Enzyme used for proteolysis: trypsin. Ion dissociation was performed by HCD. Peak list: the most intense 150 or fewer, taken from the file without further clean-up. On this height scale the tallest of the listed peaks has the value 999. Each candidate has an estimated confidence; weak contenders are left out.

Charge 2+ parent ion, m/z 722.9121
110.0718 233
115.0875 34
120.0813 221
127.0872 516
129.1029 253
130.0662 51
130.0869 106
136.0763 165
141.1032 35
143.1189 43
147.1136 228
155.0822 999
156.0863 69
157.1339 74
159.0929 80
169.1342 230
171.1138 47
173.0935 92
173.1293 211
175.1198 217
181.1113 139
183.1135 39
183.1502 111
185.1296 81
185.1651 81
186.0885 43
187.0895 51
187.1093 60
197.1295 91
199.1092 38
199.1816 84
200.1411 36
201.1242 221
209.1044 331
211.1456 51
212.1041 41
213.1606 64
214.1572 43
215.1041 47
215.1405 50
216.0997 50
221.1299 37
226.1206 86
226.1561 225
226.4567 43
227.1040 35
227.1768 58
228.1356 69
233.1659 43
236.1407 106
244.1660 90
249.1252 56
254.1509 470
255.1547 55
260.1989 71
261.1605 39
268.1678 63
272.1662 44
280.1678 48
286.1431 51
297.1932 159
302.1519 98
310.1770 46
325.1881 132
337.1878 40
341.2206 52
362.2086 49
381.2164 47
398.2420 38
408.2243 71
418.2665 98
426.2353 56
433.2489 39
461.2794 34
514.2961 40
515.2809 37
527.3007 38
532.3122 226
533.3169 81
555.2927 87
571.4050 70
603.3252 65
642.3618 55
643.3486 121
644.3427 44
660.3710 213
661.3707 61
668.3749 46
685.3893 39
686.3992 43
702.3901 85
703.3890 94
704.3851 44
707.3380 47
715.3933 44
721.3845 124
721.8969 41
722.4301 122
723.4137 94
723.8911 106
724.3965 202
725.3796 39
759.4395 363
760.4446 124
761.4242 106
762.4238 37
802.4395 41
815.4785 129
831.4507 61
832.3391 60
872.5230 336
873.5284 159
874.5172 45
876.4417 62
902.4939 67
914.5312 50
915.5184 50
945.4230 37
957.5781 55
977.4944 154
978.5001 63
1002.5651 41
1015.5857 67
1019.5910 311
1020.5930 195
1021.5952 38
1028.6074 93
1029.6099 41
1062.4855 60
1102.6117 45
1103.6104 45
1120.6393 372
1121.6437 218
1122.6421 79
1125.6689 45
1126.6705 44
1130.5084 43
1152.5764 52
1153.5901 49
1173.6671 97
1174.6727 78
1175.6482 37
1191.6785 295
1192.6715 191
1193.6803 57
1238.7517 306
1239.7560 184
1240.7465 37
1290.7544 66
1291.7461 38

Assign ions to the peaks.
ion	m/z
immonium F	120.0813
a(2)	127.0872
y(1)-H2O	129.1029
y(1)-NH3	130.0869
int(VA-CO)	143.1189
y(1)	147.1136
b(2)	155.0822
b(2) iso1	156.0863
int(PV-CO)	169.1342
int(VA)	171.1138
int(AT)	173.0935
int(IV-CO)	185.1651
int(PV)	197.1295
int(VQ-CO)	200.1411
int(IV)	213.1606
int(TL)	215.1405
int(TF-CO)	221.1299
a(3)	226.1561
int(VQ)	228.1356
int(FI-CO)	233.1659
b(3)-H2O	236.1407
int(TF)	249.1252
b(3)	254.1509
b(3) iso1	255.1547
y(2)	260.1989
int(FI)	261.1605
int(PVA)	268.1678
a(4)	297.1932
b(4)	325.1881
int(IVQ)	341.2206
int(TFI)	362.2086
a(5)	398.2420
b(5)-H2O	408.2243
y(4)	418.2665
b(5)	426.2353
int(ATFI)	433.2489
int(TFIV)	461.2794
y(5)-H2O	514.2961
y(5)-NH3	515.2809
y(5)	532.3122
y(5) iso1	533.3169
b(6)-H2O	555.2927
y(6)-H2O	642.3618
y(6)-NH3	643.3486
y(6)	660.3710
y(6) iso1	661.3707
b(7)-H2O	668.3749
y(7)	759.4395
y(7) iso1	760.4446
y(8)	872.5230
y(8) iso1	873.5284
y(9)-NH3	1002.5651
y(9)	1019.5910
y(9) iso1	1020.5930
y(9) iso2	1021.5952
y(10)-NH3	1103.6104
y(10)	1120.6393
y(10) iso1	1121.6437
y(10) iso2	1122.6421
y(11)-H2O	1173.6671
y(11)-H2O iso1	1174.6727
y(11)	1191.6785
y(11) iso1	1192.6715
y(11) iso2	1193.6803
y(12)	1290.7544

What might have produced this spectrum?
GPVATFIVQNGTLK (confidence 0.99)

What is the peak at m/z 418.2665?
m/z: 418.2665 | Ion: y(4) | Description: the last 4 residues (GTLK), charge 1+

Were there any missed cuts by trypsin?
None were missed.